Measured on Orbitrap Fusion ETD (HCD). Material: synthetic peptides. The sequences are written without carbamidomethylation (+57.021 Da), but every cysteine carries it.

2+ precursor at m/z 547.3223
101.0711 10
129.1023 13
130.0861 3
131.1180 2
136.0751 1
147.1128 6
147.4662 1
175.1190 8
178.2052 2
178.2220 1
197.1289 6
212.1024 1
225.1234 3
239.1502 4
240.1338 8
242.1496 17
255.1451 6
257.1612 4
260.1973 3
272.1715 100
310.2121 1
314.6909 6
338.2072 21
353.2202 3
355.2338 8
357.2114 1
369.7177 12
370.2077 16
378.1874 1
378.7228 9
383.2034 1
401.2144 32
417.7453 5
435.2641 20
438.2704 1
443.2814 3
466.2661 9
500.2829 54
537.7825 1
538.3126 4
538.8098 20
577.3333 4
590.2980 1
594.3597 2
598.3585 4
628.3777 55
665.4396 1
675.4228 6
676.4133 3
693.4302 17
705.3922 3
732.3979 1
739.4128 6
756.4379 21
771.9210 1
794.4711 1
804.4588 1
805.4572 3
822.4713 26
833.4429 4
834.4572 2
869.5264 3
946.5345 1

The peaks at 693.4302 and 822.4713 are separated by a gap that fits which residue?
Gap 129.0411: glutamate (E), residue mass 129.0426.

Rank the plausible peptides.
1) (-17.03)-QILQKVEPR | 99%

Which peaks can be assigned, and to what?
272.1715 [y2] | 628.3777 [y5] | 500.2829 [y4] | 401.2144 [y3] | 822.4713 [b7] | 756.4379 [y6] | 338.2072 [b3] | 538.8098 [precursor-NH3(2+)] | 435.2641 [y7(2+)] | 242.1496 [LQ internal] | 693.4302 [b6] | 370.2077 [y6-NH3(2+)] | 369.7177 [y6-H2O(2+)] | 101.0711 [imm(Q)] | 378.7228 [y6(2+)] | 466.2661 [b4] | 175.1190 [y1] | 355.2338 [ILQ internal] | 314.6909 [y5(2+)] | 197.1289 [a2] | 739.4128 [y6-NH3] | 255.1451 [y2-NH3] | 675.4228 [b6-H2O] | 257.1612 [QK internal] | 577.3333 [b5-NH3] | 538.3126 [precursor-H2O(2+)] | 869.5264 [y7] | 225.1234 [b2] | 594.3597 [b5] | 383.2034 [y3-H2O] | 438.2704 [a4] | 310.2121 [a3] | 665.4396 [a6] | 794.4711 [a7] | 804.4588 [b7-H2O] | 357.2114 [KVE internal]

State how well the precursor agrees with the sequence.
Error in ppm: +0.8 (calculated m/z 547.3218).

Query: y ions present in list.
y1, y2, y3, y4, y5, y6 and y7.

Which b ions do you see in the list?
b2, b3, b4, b5, b6 and b7.